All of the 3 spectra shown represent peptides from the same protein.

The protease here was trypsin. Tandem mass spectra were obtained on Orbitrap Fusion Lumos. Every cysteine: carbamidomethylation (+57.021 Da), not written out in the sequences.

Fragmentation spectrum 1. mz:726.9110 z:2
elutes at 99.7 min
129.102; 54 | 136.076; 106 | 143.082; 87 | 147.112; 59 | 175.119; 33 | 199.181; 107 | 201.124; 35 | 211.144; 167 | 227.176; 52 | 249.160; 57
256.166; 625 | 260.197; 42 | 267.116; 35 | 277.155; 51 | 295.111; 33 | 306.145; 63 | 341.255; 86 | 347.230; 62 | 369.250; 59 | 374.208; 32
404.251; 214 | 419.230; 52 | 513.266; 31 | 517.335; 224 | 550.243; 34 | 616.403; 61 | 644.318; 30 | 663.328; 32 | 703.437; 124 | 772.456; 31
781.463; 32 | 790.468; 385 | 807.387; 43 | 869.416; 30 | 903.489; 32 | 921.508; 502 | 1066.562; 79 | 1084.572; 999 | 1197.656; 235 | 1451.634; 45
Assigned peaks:
147.112: y1+
260.197: y2+
347.230: y3+
404.251: y4+
517.335: y5+
616.403: y6+
703.437: y7+
790.468: y8+
921.508: y9+
1084.572: y10+
1197.656: y11+
143.082: b2+
256.166: b3+
369.250: b4+
129.102: y1-H2O+
772.456: y8-H2O+
1066.562: y10-H2O+
341.255: a4+
199.181: internal LI-CO
201.124: internal SI
227.176: internal LI
249.160: internal IY-CO
267.116: internal YM-CO
277.155: internal IY
295.111: internal YM
136.076: Imm-Y
Match: AALIYMSSVLGSIK (99%)

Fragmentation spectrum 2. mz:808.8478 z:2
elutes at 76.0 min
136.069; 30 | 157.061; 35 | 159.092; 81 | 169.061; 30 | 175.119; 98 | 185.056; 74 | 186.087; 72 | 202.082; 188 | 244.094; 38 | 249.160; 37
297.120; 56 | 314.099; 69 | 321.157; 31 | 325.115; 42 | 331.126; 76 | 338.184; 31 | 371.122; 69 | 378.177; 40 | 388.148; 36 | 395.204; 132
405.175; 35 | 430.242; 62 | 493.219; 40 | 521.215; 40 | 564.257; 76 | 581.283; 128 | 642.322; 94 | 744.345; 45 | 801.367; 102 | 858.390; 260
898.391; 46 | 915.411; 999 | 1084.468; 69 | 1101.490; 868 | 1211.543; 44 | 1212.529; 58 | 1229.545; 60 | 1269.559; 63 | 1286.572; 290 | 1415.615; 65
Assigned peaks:
175.119: y1+
338.184: y2+
395.204: y3+
581.283: y4+
744.345: y5+
801.367: y6+
858.390: y7+
915.411: y8+
1101.490: y9+
1229.545: y10+
1286.572: y11+
1415.615: y12+
202.082: b2+
331.126: b3+
388.148: b4+
321.157: y2-NH3+
378.177: y3-NH3+
564.257: y4-NH3+
898.391: y8-NH3+
1084.468: y9-NH3+
1212.529: y10-NH3+
185.056: b2-NH3+
314.099: b3-NH3+
371.122: b4-NH3+
186.087: internal GQ
244.094: internal NE
159.092: Imm-W
Match: SNEGQWGGGYWGYR (99%)

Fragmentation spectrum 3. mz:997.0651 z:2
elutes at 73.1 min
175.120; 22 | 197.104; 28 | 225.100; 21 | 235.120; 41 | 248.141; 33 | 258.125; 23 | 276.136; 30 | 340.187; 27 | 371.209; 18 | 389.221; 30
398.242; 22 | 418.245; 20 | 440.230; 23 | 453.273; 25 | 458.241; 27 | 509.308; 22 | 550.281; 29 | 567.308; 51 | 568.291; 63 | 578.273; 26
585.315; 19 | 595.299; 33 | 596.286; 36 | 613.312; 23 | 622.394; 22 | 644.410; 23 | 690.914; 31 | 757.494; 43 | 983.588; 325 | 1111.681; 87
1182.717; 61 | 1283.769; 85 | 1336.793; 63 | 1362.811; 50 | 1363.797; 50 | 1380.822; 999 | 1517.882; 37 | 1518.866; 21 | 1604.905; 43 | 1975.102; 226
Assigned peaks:
175.120: y1+
418.245: y4+
644.410: y6+
757.494: y7+
983.588: y9+
1111.681: y10+
1182.717: y11+
1283.769: y12+
1380.822: y13+
690.914: y13++
1517.882: y14+
1604.905: y15+
276.136: b2+
389.221: b3+
613.312: b5+
1362.811: y13-H2O+
1363.797: y13-NH3+
258.125: b2-H2O+
371.209: b3-H2O+
458.241: b4-H2O+
595.299: b5-H2O+
596.286: b5-NH3+
248.141: a2+
585.315: a5+
197.104: internal SH-CO
225.100: internal SH
235.120: internal HP
340.187: internal PEI
398.242: internal PTAK
453.273: internal PEIL
Match: QFLSHPTAKPEILIATAR (99%)

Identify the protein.
Short-chain dehydrogenase (g.27318, A0A1B6F671, Cuerna arida).

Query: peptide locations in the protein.
QFLSHPTAKPEILIATAR (20-37), AALIYMSSVLGSIK (149-162), SNEGQWGGGYWGYR (163-176).

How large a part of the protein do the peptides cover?
Covered residues: 46/253 (18%).